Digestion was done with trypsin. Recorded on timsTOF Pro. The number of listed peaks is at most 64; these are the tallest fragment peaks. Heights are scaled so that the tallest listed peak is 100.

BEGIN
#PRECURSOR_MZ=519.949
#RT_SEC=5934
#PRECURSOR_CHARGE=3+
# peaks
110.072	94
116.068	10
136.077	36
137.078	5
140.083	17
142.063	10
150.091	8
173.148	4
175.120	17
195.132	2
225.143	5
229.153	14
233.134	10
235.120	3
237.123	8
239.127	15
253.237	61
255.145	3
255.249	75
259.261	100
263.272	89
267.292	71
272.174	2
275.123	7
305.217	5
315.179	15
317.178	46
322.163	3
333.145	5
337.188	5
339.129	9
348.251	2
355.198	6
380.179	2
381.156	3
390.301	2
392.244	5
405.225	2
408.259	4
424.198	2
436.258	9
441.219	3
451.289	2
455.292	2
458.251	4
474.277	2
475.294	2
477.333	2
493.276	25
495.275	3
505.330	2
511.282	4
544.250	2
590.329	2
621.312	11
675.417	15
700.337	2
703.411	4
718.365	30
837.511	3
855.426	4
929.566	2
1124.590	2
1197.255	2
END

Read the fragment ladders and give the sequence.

The 3+ precursor ion, m/z 519.949, has neutral mass 1556.825 Da.

Beginning at water plus a proton (19.018), read the y ions from the C-terminus:
y1 175.120: +156.102 = R
y2 272.174: +97.054 = P
y3 458.251: +186.077 = W
y4 621.312: +163.061 = Y
y5 718.365: +97.053 = P
y6 855.426: +137.061 = H
From the final y ion to the whole peptide (MH+): 702.41 = an unresolved gap

From the N-terminus, the b series, with one proton (1.007) as its origin:
b1 436.258: +435.251 = M with the terminal +304.21
b2 493.276: +57.018 = G
b3 590.329: +97.053 = P
b4 703.411: +113.082 = L/I

The peptide matched here is [TMTpro]-MGPLHPYWPR; its mass is calculated as 1556.825 Da. The ladders do not distinguish L from I.

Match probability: 99%
What each peak is:
ion	m/z
imm H	110.072
imm Y	136.077
y1	175.120
y2-17	255.145
y2	272.174
cleaved tag	305.217
internal GPLH	405.225
a1	408.259
b1	436.258
y3-17	441.219
y3	458.251
b2	493.276
b3	590.329
y4	621.312
a4	675.417
b4	703.411
y5	718.365
y6	855.426